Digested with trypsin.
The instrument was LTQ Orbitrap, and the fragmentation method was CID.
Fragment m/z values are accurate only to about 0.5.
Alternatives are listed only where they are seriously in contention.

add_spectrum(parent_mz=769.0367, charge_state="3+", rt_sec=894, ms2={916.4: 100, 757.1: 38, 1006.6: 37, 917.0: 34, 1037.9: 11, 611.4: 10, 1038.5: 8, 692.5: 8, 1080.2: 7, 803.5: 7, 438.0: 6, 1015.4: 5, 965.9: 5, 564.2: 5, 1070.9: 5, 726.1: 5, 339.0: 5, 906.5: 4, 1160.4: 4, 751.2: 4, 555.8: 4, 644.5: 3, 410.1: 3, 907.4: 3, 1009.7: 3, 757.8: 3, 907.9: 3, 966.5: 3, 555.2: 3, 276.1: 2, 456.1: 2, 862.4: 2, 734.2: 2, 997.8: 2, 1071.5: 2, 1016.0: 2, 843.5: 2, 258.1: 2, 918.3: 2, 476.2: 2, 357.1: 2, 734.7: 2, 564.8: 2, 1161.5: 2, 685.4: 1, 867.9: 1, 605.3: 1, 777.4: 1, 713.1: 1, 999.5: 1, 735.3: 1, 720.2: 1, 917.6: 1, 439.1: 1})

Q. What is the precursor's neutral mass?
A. (m/z − 1.00728) × 3 = 2304.088 Da.

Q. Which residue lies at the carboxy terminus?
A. That is lysine (K).

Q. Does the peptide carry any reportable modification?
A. None to report.

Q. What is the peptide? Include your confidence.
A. ETGSVPEHVIEQHKEEAEEK, secure

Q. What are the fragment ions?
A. 276.1 = y_2; 611.4 = y_15+++; 734.2 = y_6; 803.5 = y_13++; 862.4 = y_7; 906.5 = b_16-H2O++; 916.4 = y_15++; 965.9 = y_16++; 1006.6 = b_18-H2O++; 1009.7 = y_17++; 1015.4 = b_18++; 1037.9 = y_18++